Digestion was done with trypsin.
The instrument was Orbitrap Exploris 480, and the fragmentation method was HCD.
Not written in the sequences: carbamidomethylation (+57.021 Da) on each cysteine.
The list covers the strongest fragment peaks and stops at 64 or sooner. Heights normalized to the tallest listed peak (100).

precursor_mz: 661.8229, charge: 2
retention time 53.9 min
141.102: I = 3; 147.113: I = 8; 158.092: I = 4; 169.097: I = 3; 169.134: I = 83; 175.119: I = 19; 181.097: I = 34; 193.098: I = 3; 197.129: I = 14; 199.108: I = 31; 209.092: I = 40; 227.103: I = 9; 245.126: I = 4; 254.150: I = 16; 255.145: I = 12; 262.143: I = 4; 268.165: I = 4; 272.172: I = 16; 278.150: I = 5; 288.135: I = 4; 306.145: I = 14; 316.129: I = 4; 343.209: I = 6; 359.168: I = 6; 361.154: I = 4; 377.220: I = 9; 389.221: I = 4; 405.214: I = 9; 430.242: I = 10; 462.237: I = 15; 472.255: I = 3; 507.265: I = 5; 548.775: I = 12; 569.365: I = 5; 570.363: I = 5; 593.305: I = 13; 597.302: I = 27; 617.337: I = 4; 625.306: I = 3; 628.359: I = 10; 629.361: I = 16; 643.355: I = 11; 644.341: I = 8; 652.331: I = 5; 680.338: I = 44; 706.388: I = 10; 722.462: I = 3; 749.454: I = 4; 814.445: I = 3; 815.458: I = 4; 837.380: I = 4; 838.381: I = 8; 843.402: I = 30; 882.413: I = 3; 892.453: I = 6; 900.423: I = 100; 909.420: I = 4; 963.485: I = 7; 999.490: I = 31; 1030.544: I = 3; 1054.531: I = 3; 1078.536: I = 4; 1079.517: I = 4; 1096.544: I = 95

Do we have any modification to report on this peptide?
None to report.

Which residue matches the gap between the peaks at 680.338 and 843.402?
The gap comes to 163.064. The residue that fits is tyrosine (Y), residue mass 163.063.

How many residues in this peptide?
Its length is 12 residues.

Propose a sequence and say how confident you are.
EPPVGYSYSAPR - secure, 99%

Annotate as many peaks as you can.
{"900.423": "y(8)", "1096.544": "y(10)", "169.134": "int(PV-28)", "680.338": "y(6)", "209.092": "b(2)-18", "999.490": "y(9)", "199.108": "a(2)", "843.402": "y(7)", "597.302": "y(11)^2+", "175.119": "y(1)", "254.150": "int(PVG)", "272.172": "y(2)", "462.237": "b(5)-18", "306.145": "b(3)-18", "197.129": "int(PV)", "593.305": "y(5)", "255.145": "y(2)-17", "548.775": "y(10)^2+", "430.242": "y(4)", "405.214": "b(4)-18", "227.103": "b(2)", "343.209": "y(3)", "1078.536": "y(10)-18", "1079.517": "y(10)-17", "158.092": "y(1)-17", "882.413": "y(8)-18", "141.102": "int(AP-28)", "169.097": "int(AP)"}